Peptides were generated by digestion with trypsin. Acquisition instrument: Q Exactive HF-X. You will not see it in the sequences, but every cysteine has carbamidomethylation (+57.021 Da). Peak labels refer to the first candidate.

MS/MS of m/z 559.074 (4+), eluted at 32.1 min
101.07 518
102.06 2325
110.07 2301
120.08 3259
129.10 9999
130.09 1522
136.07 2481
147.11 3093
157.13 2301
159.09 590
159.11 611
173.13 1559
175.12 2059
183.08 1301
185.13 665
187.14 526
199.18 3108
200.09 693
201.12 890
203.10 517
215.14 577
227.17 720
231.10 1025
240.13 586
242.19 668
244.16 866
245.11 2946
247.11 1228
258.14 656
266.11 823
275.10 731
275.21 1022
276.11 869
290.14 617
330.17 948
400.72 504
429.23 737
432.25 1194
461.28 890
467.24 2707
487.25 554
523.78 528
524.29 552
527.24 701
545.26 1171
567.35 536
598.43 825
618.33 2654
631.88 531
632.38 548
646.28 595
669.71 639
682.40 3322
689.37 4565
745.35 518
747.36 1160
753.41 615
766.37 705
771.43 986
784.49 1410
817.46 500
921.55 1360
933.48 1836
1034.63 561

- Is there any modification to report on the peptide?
  No reportable modification.

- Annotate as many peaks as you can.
  y1 +K = 147.11, y2 +K = 275.21, y5 +PII = 598.43, y7 +GE = 784.49, y8 +H = 921.55, y8++ = 461.28, y9 +I = 1034.63, y10++ +V = 567.35, y11++ +E = 631.88, y12++ +T = 682.40, y18+++ = 669.71, b2 +LI = 227.17, b7 = 771.43, y1-H2O = 129.10, y1-NH3 = 130.09, b7-H2O = 753.41, a2 = 199.18, ETV internal = 330.17, VTEV internal = 429.23, Imm-E = 102.06, Imm-H = 110.07, y11++ iso1 = 632.38

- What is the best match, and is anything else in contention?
  LIKEGETVTEVIHGEPIIKK (confidence 0.99)

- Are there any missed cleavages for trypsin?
  The missed-cleavage count is 2, with no cut after K3 and K19.

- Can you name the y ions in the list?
  y1, y2, y5, y7, y8, y9, y10, y11, y12 and y18.

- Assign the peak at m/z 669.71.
  mz=669.71; ion=y18+++; description=the last 18 residues (KEGETVTEVIHGEPIIKK), charge 3+

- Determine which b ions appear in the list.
  b2 and b7.